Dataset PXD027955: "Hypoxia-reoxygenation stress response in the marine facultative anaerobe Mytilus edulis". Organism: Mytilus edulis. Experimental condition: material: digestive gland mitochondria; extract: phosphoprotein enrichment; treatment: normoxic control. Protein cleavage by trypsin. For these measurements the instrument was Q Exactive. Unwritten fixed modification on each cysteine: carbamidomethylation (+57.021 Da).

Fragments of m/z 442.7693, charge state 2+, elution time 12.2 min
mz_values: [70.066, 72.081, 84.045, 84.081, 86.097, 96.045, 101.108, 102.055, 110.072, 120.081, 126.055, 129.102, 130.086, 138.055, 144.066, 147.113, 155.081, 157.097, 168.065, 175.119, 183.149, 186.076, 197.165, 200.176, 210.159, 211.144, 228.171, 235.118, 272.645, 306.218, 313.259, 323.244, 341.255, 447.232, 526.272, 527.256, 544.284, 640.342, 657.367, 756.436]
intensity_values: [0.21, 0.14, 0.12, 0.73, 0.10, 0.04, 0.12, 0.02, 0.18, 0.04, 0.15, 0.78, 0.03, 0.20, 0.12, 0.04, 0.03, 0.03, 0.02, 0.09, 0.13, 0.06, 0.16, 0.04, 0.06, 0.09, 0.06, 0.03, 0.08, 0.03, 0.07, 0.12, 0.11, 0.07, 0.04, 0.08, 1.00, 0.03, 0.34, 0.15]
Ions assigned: P immonium at 70.066, V immonium at 72.081, K-NH3 immonium at 84.081, L/I immonium at 86.097, a1 at 101.108, y1 at 175.119, a2 at 200.176, b2-H2O at 210.159, b2-NH3 at 211.144, b2 at 228.171, y5^2+ at 272.645, a3 at 313.259, b3-H2O at 323.244, b3 at 341.255, y4 at 447.232, y5-H2O at 526.272, y5-NH3 at 527.256, y5 at 544.284, y6-NH3 at 640.342, y6 at 657.367, y7 at 756.436
Leading candidate: KVIPSANR, 99%
Modifications: none; Calculated monoisotopic mass: 883.5240 Da; Share of listed intensity explained: 63%; Protein match: Large ribosomal subunit protein uL2 (MEDL_49467, A0A8S3TTY1); Protein positions: 181-188; Neutral mass: 883.524 Da; Residues whose order the peaks leave open: S5-N7